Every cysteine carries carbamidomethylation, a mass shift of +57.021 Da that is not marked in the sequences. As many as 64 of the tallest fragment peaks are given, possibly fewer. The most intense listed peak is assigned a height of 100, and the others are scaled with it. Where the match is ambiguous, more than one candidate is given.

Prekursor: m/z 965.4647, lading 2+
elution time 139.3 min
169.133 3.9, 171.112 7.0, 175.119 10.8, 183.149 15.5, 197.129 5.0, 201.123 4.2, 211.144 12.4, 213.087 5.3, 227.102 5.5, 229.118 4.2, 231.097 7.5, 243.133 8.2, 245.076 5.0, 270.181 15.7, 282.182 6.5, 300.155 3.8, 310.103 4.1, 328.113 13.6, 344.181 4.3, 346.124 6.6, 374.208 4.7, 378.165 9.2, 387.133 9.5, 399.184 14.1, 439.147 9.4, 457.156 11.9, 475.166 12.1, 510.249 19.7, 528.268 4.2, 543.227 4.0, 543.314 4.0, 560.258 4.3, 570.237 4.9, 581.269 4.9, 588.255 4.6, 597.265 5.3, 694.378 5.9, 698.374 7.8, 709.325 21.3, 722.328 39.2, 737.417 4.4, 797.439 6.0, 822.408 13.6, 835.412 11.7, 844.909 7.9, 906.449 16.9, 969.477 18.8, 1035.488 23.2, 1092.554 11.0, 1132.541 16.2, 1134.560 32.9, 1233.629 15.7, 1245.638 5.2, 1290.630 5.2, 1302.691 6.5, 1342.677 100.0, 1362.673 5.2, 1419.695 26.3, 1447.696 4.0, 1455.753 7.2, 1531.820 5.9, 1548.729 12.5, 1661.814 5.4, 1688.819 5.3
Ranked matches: {"EDTELPLYFIGAGAYDR": "secure, 99%"}
Modifications: none; Elemental formula: C88H128N20O29; Theoretical neutral mass: 1928.9156 Da; Mass error: -0.4 ppm; Bond coverage: 10 of 16; From protein: Probable glycine dehydrogenase (decarboxylating) subunit 1 (gcvPA, O67193); Residues: 59-75; Observed mass: 1928.915 Da; Cleavage: one end was not made by the enzyme; Residues whose order the peaks leave open: E1-D2, P6-L7, G11-A12, G13-D16
Fragment assignments:
169.133 3.9 "unknown", 171.112 7.0 "unknown", 175.119 10.8 "y1", 183.149 15.5 "unknown", 197.129 5.0 "unknown", 201.123 4.2 "unknown", 211.144 12.4 "unknown", 213.087 5.3 "unknown", 227.102 5.5 "unknown", 229.118 4.2 "unknown", 231.097 7.5 "unknown", 243.133 8.2 "unknown", 245.076 5.0 "b2", 270.181 15.7 "unknown", 282.182 6.5 "unknown", 300.155 3.8 "unknown", 310.103 4.1 "unknown", 328.113 13.6 "b3-H2O", 344.181 4.3 "int. TEL", 346.124 6.6 "b3", 374.208 4.7 "int. PLY", 378.165 9.2 "unknown", 387.133 9.5 "unknown", 399.184 14.1 "unknown", 439.147 9.4 "unknown", 457.156 11.9 "b4-H2O", 475.166 12.1 "b4", 510.249 19.7 "unknown", 528.268 4.2 "unknown", 543.227 4.0 "unknown", 543.314 4.0 "unknown", 560.258 4.3 "a5", 570.237 4.9 "b5-H2O", 581.269 4.9 "y5", 588.255 4.6 "b5", 597.265 5.3 "unknown", 694.378 5.9 "unknown", 698.374 7.8 "unknown", 709.325 21.3 "y7", 722.328 39.2 "unknown", 737.417 4.4 "unknown", 797.439 6.0 "unknown", 822.408 13.6 "y8", 835.412 11.7 "unknown", 844.909 7.9 "unknown", 906.449 16.9 "unknown", 969.477 18.8 "y9", 1035.488 23.2 "unknown", 1092.554 11.0 "unknown", 1132.541 16.2 "y10", 1134.560 32.9 "unknown", 1233.629 15.7 "unknown", 1245.638 5.2 "unknown", 1290.630 5.2 "unknown", 1302.691 6.5 "unknown", 1342.677 100.0 "y12", 1362.673 5.2 "unknown", 1419.695 26.3 "unknown", 1447.696 4.0 "unknown", 1455.753 7.2 "y13", 1531.820 5.9 "unknown", 1548.729 12.5 "unknown", 1661.814 5.4 "unknown", 1688.819 5.3 "unknown"

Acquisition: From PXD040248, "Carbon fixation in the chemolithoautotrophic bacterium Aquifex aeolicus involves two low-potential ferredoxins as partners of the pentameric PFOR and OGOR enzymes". The origin of the sample is Aquifex aeolicus. Sample details: strain: VF5; material: cells; medium: SME mineral medium with thiosulfate under H2/CO2; time: late exponential phase; extract: total protein extract (5% SDS), S-Trap digestion. Protein cleavage by trypsin. Run on Q Exactive, fragmented with HCD.